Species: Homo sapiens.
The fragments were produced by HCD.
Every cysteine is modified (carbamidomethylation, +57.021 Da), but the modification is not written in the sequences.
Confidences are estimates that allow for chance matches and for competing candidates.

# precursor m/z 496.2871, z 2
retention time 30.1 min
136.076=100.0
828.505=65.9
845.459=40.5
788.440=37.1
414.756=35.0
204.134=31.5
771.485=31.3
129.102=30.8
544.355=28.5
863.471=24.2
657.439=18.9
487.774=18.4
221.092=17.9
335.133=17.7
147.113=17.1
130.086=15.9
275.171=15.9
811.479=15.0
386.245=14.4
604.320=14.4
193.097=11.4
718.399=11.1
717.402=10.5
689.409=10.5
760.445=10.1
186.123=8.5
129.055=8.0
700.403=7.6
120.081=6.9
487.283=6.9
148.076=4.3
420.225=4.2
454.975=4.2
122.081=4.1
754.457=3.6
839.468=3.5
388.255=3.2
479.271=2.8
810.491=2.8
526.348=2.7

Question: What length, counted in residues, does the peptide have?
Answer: The peptide has 8 residues.

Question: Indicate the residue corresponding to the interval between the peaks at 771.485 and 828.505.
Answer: Observed difference: 57.020. Matching residue: glycine (G). Residue mass: 57.021.

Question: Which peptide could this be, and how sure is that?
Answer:
* YGNLLRQK [0.85]
* YGNLRLQK [0.10]

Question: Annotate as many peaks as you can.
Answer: 129.10 (y1-H2O); 130.09 (y1-NH3); 136.08 (immonium Y); 147.11 (y1); 193.10 (a2); 221.09 (b2); 275.17 (y2); 335.13 (b3); 386.25 (y6++); 414.76 (y7++); 487.28 (parent-H2O++); 487.77 (parent-NH3++); 526.35 (y4-H2O); 544.36 (y4); 657.44 (y5); 689.41 (a6); 717.40 (b6); 754.46 (y6-NH3); 771.49 (y6); 811.48 (y7-NH3); 828.51 (y7); 845.46 (b7)

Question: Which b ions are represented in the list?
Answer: b2, b3, b6 and b7.

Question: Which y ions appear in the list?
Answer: y1, y2, y4, y5, y6 and y7.

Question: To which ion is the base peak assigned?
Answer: The annotation at m/z 136.076 is immonium Y, which stands for the immonium ion of tyrosine.